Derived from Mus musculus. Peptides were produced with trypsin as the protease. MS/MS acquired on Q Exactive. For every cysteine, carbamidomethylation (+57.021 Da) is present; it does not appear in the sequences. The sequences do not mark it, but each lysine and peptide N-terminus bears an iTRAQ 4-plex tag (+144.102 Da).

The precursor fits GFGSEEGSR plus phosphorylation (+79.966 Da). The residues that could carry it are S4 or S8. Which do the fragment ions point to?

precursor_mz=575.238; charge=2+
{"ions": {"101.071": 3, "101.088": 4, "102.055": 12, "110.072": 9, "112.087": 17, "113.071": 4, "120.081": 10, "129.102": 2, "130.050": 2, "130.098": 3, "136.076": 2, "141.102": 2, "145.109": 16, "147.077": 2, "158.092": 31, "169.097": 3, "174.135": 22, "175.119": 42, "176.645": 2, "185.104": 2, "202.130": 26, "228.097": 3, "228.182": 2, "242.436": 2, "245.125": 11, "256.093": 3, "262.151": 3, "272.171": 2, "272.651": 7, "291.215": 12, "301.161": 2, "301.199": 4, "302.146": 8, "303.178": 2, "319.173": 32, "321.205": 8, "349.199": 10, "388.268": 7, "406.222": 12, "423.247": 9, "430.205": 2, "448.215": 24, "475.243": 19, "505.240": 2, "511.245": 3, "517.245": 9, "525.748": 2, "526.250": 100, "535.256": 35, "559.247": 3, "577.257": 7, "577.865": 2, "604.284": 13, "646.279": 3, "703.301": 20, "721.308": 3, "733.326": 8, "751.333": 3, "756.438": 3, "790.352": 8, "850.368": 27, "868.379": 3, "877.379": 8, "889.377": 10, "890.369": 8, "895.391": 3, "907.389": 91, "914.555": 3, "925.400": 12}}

The modification must be on S4, not on S8, to fit y3 at 319.173, y4 at 448.215 and y5 at 577.257. GFGS[Phospho]EEGSR, modified at S4.

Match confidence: 0.99
Explained peaks:
526.250 → p-H3PO4^2+
175.119 → y1
319.173 → y3
158.092 → y1-NH3
850.368 → y8-H3PO4
202.130 → b1
448.215 → y4
174.135 → a1
703.301 → y7-H3PO4
475.243 → b4-H3PO4
112.087 → imm(R-NH3)
145.109 → cleaved tag
604.284 → b5-H3PO4
406.222 → b3
102.055 → imm(E)
245.125 → y2-NH3
120.081 → imm(F)
349.199 → b2
877.379 → b8-H3PO4
302.146 → y3-NH3
790.352 → b7-H3PO4
733.326 → b6-H3PO4
321.205 → a2
577.257 → y5
646.279 → y6-H3PO4
262.151 → y2
559.247 → y5-H2O
301.161 → y3-H2O
430.205 → y4-H2O